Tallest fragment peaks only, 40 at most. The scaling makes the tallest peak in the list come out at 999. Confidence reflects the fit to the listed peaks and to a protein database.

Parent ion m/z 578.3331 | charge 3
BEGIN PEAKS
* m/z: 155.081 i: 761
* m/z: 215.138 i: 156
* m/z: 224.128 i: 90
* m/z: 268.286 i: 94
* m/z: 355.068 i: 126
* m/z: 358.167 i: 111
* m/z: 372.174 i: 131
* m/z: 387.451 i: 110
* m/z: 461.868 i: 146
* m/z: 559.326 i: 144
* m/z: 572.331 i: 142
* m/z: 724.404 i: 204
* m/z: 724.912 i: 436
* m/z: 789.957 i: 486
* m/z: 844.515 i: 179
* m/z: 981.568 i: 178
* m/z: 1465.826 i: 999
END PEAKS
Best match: GPLEELLHTLQLLEK
How sure: strong
PTMs: none
Chemical formula: C79H133N19O24
Precursor error: +0.2 ppm
Taxon: Homo sapiens
Measured neutral mass: 1731.977 Da
Ions assigned:
| m/z | ion |
|---|---|
| 155.081 | b2 |
| 215.138 | int(TL) |
| 372.174 | int(LEE) |
| 559.326 | y14(3+) |
| 572.331 | precursor-H2O(3+) |
| 724.404 | y12-H2O(2+) |
| 789.957 | y13(2+) |
| 844.515 | y7 |
| 981.568 | y8 |
| 1465.826 | y12 |

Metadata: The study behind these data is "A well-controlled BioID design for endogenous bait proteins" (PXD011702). The analysed material came from Homo sapiens. The study develops a BioID proximity-labelling design for endogenous p53 in which a T2A-BirA* module is knocked into the TP53 locus and a base editor converts T2A cleavage into a p53-BirA* fusion, giving isogenic control and bait populations. Endogenous-design samples are compared with forced overexpression of p53-BirA* and parental controls by label-free quantification after doxorubicin treatment, in biological triplicate. Digest: trypsin. Measured on Q Exactive. Note that fragments of known charge are reported as if singly charged.